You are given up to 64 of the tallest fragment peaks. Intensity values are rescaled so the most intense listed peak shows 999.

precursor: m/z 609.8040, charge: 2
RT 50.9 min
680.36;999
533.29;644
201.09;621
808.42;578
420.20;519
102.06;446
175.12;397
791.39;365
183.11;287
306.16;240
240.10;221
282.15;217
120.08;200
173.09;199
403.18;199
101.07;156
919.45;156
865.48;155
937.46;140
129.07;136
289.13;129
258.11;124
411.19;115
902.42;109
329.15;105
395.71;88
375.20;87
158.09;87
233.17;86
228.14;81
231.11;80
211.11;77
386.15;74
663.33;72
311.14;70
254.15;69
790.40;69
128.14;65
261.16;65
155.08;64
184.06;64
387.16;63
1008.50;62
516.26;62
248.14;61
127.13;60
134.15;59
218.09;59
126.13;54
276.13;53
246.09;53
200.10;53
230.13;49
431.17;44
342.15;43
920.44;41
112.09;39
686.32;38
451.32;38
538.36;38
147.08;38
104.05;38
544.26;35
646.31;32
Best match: Q(-17.03)VAEQFLNMR (confidence 65%)
Neutral mass: 1217.593 Da
Peak labels:
m/z 175.12: y1
m/z 306.16: y2
m/z 420.20: y3
m/z 533.29: y4
m/z 680.36: y5
m/z 808.42: y6
m/z 937.46: y7
m/z 1008.50: y8
m/z 211.11: b2
m/z 282.15: b3
m/z 411.19: b4
m/z 686.32: b6
m/z 158.09: y1-NH3
m/z 289.13: y2-NH3
m/z 403.18: y3-NH3
m/z 516.26: y4-NH3
m/z 663.33: y5-NH3
m/z 791.39: y6-NH3
m/z 919.45: y7-H2O
m/z 920.44: y7-NH3
m/z 183.11: a2
m/z 254.15: a3
m/z 173.09: int AE-CO
m/z 201.09: int AE
m/z 228.14: int LN
m/z 233.17: int FL-CO
m/z 240.10: int EQ-H2O
m/z 246.09: int NM
m/z 248.14: int QF-CO
m/z 258.11: int EQ
m/z 261.16: int FL
m/z 276.13: int QF
m/z 311.14: int AEQ-H2O
m/z 329.15: int AEQ
m/z 375.20: int FLN
m/z 101.07: immonium Q
m/z 102.06: immonium E
m/z 104.05: immonium M
m/z 112.09: immonium R-NH3
m/z 120.08: immonium F

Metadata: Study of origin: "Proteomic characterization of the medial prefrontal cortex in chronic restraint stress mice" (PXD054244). The sample is from Mus musculus. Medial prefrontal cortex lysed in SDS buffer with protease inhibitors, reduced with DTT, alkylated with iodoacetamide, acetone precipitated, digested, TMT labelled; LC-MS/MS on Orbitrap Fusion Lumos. Experimental condition: material: medial prefrontal cortex. The digest was prepared with trypsin. Tandem mass spectra were obtained on Orbitrap Fusion Lumos.